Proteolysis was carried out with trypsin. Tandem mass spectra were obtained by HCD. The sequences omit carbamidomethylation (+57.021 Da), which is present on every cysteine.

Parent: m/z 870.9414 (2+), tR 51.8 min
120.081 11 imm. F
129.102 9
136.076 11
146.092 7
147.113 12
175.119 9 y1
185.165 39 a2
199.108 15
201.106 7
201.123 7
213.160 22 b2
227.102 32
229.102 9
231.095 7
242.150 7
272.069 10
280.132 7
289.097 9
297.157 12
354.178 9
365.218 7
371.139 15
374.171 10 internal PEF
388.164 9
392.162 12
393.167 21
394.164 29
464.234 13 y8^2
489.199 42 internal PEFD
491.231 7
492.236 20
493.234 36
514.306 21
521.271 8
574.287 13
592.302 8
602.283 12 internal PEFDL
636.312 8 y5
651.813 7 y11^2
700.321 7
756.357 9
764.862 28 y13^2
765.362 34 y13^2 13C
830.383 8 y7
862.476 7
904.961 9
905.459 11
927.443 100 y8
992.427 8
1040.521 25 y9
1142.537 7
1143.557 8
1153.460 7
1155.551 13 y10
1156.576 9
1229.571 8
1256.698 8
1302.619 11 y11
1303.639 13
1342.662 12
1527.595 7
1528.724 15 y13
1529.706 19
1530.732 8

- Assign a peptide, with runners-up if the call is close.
  VIPEFDLPGHTSSWR [99%]

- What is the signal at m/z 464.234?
  m/z 464.234: y8^2, the last 8 residues (PGHTSSWR), charge 2+.

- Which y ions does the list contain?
  y1, y5, y7, y8, y9, y10, y11 and y13.

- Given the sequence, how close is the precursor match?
  The m/z should be 870.9388 in theory, so the error is +2.9 ppm.

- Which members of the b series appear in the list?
  b2.